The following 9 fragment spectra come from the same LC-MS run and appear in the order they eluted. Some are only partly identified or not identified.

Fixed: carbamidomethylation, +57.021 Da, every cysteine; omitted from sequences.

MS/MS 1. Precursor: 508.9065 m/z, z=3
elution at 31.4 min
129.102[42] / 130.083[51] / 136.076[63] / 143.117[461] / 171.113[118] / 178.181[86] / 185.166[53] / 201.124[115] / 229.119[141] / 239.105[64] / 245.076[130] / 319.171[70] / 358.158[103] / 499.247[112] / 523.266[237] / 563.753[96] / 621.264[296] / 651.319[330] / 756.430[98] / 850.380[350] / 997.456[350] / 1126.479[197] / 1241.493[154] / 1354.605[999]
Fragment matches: 129.10 is y_1-H2O, 143.12 is a_2, 171.11 is b_2, 201.12 is internal LD-CO, 229.12 is internal LD, 245.08 is internal DE, 563.75 is y_9²⁺, 621.26 is y_10²⁺, 850.38 is y_7, 997.46 is y_8, 1126.48 is y_9, 1241.49 is y_10, 1354.61 is y_11
Possible identities:
  AVLDEFSDDEEKK - 0.90
Modified residues: none | Precursor mass error: -1.0 ppm | Bond coverage: 5 of 12

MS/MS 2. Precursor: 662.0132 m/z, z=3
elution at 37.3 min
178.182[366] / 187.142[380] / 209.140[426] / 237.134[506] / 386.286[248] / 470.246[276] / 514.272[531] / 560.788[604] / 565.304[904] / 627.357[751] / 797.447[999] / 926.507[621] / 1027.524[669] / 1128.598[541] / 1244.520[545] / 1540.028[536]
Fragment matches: 209.14 is a_2, 237.13 is b_2, 514.27 is y_4, 565.30 is b_6, 627.36 is y_5, 797.45 is y_7, 926.51 is y_8, 1128.60 is y_10
Possible identities:
  HVVASAYQTTEGILTTHR - 0.90
Modified residues: none | Precursor mass error: +0.2 ppm | Bond coverage: 7 of 17 | Protein match: EG:100G10.7 protein (Spg7, O76867)

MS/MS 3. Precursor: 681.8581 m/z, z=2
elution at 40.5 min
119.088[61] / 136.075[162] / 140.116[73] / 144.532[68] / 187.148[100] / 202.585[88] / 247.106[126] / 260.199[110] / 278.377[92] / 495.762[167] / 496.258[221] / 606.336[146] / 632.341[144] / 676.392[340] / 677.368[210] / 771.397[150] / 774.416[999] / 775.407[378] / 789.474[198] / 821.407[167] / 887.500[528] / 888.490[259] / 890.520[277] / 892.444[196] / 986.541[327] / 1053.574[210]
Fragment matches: 606.34 is y_6, 677.37 is y_7, 774.42 is y_8, 887.50 is y_9
Possible identities:
  GATM[Oxidation]VLPAAGFSPK - 0.90
Modified residues: oxidation on M4 | Precursor mass error: +0.2 ppm | Bond coverage: 4 of 13 | Protein match: Medium-chain acyl-CoA ligase ACSF2, mitochondrial (Acsf2, Q9VMR6)

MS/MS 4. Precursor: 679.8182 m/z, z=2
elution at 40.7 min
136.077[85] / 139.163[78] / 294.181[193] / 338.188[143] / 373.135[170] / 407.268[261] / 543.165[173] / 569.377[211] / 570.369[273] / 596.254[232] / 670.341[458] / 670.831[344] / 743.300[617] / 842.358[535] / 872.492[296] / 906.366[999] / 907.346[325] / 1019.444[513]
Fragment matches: 136.08 is immonium Y, 338.19 is y_2, 743.30 is y_5, 906.37 is y_6, 1019.44 is y_7
Possible identities:
  EPLLYM[Oxidation]EEYR - 0.90
Modified residues: oxidation on M6 | Precursor mass error: -0.4 ppm | Bond coverage: 4 of 9 | Protein match: DNA-directed RNA polymerases I and III subunit RPAC1 (Polr1C, Q9VMX3)

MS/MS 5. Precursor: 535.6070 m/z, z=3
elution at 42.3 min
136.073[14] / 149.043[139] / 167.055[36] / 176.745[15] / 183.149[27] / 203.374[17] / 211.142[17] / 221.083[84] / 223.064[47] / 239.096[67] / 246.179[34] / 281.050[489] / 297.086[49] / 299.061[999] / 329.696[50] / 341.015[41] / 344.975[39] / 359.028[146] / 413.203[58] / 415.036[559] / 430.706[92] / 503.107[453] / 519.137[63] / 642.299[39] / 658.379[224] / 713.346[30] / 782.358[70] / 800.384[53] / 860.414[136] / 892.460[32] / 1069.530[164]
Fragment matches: 246.18 is y_2, 329.70 is y_6²⁺, 642.30 is b_6, 658.38 is y_6, 713.35 is b_7, 782.36 is b_8-H2O, 800.38 is b_8, 892.46 is y_8
Possible identities:
  ATHGQFASFPTVDVK - 0.90
Modified residues: none | Precursor mass error: -0.2 ppm | Bond coverage: 5 of 14 | Protein match: Dynactin subunit 1 (DCTN1-p150, P13496)

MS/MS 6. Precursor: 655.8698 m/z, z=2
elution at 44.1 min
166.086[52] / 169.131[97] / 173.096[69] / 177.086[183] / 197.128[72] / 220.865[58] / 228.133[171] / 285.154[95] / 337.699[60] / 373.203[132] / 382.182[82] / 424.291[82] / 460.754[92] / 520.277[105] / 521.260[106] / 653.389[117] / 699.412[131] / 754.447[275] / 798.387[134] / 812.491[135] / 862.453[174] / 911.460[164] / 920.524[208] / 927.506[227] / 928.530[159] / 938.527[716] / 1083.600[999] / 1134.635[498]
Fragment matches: 228.13 is b_2, 285.15 is b_3, 699.41 is y_6, 812.49 is y_7, 927.51 is y_8, 1083.60 is y_10
Possible identities:
  VQGVDLVEINPK - 0.90
Modified residues: none | Precursor mass error: +0.7 ppm | Bond coverage: 5 of 11 | Protein match: Arginase (Arg, O76895)

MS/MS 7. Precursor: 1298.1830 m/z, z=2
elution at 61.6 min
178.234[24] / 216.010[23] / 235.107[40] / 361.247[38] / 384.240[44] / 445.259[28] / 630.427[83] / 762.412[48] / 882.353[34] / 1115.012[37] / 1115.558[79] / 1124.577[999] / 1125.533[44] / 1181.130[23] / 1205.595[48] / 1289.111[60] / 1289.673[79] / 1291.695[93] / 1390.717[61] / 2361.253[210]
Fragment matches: 235.11 is b_2, 361.25 is y_3, 630.43 is y_6, 1124.58 is y_22²⁺, 1181.13 is y_23²⁺, 1205.60 is b_11, 1289.67 is prec-NH3²⁺, 1291.70 is y_13, 2361.25 is y_23
Possible identities:
  YALPPGYEADKVASTLSSDGVLTIK - 0.90
Modified residues: none | Precursor mass error: +1.3 ppm | Bond coverage: 6 of 24 | Protein match: Heat shock protein 23 (Hsp23, P02516)

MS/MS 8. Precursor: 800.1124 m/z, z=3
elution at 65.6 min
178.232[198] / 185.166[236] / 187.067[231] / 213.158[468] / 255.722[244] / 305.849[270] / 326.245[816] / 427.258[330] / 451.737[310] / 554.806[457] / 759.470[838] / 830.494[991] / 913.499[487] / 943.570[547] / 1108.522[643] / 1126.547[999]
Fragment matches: 759.47 is y_7, 830.49 is y_8, 913.50 is b_8, 943.57 is y_9
Possible identities:
  KGQLPFIELNGEEIADSAIIIK - 0.60

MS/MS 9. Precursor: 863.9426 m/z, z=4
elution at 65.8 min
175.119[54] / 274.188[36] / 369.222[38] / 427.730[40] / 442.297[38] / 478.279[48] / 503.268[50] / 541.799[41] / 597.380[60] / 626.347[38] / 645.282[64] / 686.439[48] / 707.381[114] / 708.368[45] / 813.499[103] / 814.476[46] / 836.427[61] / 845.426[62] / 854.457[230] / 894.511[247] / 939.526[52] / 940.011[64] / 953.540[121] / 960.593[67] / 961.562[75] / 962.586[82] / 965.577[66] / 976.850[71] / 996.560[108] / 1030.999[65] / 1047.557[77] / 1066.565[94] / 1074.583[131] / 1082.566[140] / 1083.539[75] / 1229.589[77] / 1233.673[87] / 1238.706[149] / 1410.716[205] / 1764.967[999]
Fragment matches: 427.73 is b_8²⁺, 478.28 is b_5, 597.38 is y_5, 707.38 is b_7, 836.43 is b_8-H2O, 854.46 is b_8, 894.51 is y_8, 939.53 is y_18²⁺, 953.54 is b_9, 996.56 is y_19²⁺, 1082.57 is b_10, 1229.59 is b_11, 1764.97 is y_17
Possible identities:
  HAGVLTQFVEM[Oxidation]MTNLPLNTTTATAPAEPQKPK - 0.55
  HAGVLTQFVEMM[Oxidation]TNLPLNTTTATAPAEPQKPK - 0.35
Too few site-determining ions to place the modification firmly.
Protein match: Protein ref(2)P (ref(2)P, P14199)

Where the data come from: Species of origin: Drosophila melanogaster. The sample: strain: S2 cells; material: nuclear extract; extract: immunoprecipitation eluate. Peptides were produced with trypsin as the protease. Analysis was carried out on Orbitrap Fusion Lumos.